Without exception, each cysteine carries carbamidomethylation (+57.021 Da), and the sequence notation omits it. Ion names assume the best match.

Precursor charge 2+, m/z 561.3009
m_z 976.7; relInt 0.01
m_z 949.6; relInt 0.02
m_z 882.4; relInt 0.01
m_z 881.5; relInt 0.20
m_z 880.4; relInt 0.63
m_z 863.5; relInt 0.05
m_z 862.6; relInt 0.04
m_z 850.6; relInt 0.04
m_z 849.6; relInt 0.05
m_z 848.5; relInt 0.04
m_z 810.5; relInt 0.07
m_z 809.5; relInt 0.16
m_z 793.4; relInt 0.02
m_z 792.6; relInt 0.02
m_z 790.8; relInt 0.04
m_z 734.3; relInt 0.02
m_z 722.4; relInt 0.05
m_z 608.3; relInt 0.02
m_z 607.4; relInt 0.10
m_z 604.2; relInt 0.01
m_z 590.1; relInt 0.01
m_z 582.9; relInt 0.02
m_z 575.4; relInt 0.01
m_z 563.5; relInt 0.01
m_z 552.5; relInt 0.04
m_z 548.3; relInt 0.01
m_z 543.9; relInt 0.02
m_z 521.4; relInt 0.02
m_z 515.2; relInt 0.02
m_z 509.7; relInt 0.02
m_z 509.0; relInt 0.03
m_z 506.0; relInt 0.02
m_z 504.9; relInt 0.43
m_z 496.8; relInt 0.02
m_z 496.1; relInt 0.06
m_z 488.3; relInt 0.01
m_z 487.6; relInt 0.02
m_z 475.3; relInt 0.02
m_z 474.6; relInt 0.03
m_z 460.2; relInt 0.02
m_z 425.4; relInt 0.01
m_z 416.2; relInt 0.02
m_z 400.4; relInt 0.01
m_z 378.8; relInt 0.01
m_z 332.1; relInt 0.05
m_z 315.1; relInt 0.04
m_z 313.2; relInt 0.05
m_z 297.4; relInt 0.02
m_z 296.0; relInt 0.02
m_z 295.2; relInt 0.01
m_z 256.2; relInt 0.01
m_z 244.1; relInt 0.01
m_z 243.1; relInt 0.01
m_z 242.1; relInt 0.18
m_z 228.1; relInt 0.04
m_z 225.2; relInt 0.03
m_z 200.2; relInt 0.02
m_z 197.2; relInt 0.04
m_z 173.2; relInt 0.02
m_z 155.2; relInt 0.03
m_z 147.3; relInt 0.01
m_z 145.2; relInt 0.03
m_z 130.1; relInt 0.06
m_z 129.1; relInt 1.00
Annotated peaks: y4 = 460.2 | y5 = 607.4 | y6 = 722.4 | y7 = 809.5 | y8 = 880.4 | y9++ = 504.9 | b2 = 242.1 | b3 = 313.2 | b5 = 515.2 | y1-H2O = 129.1 | y2-H2O = 200.2 | y8-NH3 = 863.5 | b2-NH3 = 225.2 | y5 isotope = 608.3 | y7 isotope = 810.5 | y8 isotope = 881.5
Match: LKASDFQNAK
Reliability: 0.99
Modifications: none | Monoisotopic mass: 1120.5877 Da | Mass error: -0.4 ppm | Backbone bonds with an ion: 6 of 9 | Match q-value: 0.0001 | Neutral mass: 1120.587 Da

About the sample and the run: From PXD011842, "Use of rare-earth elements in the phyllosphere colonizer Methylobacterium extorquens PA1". This sample is of Methylorubrum extorquens PA1 origin. Recorded for this sample: strain: PA1; material: bacterial cells; setting: in planta (Arabidopsis thaliana phyllosphere). Proteins were digested with trypsin. Precursors were fragmented using HCD; instrument: Orbitrap Fusion. The fragment scans are low resolution (about ±0.5 m/z).